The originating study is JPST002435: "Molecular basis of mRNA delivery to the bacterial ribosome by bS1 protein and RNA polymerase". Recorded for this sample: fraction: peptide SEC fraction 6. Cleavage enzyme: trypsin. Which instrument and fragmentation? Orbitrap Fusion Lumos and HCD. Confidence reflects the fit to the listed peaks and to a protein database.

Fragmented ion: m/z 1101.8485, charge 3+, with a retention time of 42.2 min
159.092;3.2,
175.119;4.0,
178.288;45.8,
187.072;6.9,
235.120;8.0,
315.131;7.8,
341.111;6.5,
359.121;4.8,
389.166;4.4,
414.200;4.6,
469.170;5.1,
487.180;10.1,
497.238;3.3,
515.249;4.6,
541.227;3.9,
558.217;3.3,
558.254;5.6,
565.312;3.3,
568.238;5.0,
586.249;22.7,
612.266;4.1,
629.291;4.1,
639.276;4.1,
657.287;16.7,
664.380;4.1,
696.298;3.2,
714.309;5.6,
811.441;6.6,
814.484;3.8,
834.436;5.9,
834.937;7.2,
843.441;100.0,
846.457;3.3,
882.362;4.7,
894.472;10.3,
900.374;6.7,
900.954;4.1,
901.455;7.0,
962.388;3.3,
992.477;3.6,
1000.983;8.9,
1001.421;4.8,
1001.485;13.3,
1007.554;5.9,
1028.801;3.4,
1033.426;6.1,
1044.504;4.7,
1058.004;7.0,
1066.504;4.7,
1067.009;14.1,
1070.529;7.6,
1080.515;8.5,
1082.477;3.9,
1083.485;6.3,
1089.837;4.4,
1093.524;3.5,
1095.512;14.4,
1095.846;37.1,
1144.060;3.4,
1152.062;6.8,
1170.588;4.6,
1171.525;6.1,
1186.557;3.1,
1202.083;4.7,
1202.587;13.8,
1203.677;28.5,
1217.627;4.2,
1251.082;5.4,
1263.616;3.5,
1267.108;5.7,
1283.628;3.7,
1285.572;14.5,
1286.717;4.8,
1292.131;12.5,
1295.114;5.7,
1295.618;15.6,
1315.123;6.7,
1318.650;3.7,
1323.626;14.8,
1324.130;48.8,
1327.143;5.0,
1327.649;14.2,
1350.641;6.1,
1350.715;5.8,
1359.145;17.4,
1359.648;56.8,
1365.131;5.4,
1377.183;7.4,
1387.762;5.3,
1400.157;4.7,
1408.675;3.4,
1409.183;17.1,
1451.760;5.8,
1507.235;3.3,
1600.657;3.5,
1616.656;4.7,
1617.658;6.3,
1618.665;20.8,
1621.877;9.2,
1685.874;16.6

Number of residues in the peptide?
It has 31 residues.

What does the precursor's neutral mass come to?
3302.524 Da, obtained as 3 × (m/z − 1.00728).

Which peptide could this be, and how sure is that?
#1 GDGEQVAGGETVANW[Dioxidation]DPHTM[Oxidation]PVITEVSGFVR [good]

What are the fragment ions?
159.092 (imm W), 175.119 (y1), 187.072 (internal-GE), 235.120 (internal-PH), 315.131 (internal-GEQ), 341.111 (b4-H2O), 359.121 (b4), 414.200 (internal-GEQV), 469.170 (b5-H2O), 487.180 (b5), 558.254 (a6), 565.312 (y5), 568.238 (b6-H2O), 586.249 (b6), 629.291 (a7), 639.276 (b7-H2O), 657.287 (b7), 664.380 (y6), 696.298 (b8-H2O), 714.309 (b8), 811.441 (y15-CH4SO(2+)), 834.436 (y15-H2O(2+)), 834.937 (y15-H2O(2+)+i), 843.441 (y15(2+)), 882.362 (b10-H2O), 894.472 (y8), 900.374 (b10), 900.954 (y16(2+)), 901.455 (y16(2+)+i), 1000.983 (y17-H2O(2+)), 1001.421 (b11), 1001.485 (y17-NH3(2+)), 1007.554 (y9), 1044.504 (y29(3+)), 1058.004 (y18-H2O(2+)), 1067.009 (y18(2+)), 1080.515 (parent-CH4SO(3+)), 1082.477 (b12-H2O), 1093.524 (y19-H2O(2+)), 1095.846 (parent-H2O(3+)), 1152.062 (y20(2+)), 1170.588 (y21-CH4SO(2+)), 1171.525 (b13), 1202.587 (y21(2+)), 1203.677 (y11), 1263.616 (y23-CH4SO(2+)), 1267.108 (y22(2+)), 1285.572 (b14), 1286.717 (y12-CH4SO), 1292.131 (y24-CH4SO(2+)), 1295.618 (y23(2+)), 1315.123 (y24-H2O(2+)), 1324.130 (y24(2+)), 1327.649 (y25-CH4SO(2+)), 1350.641 (y25-H2O(2+)), 1350.715 (y12), 1359.648 (y25(2+)), 1377.183 (y26-CH4SO(2+)), 1387.762 (y13-CH4SO), 1409.183 (y26(2+)), 1451.760 (y13), 1600.657 (b16-H2O), 1618.665 (b16), 1621.877 (y15-CH4SO), 1685.874 (y15)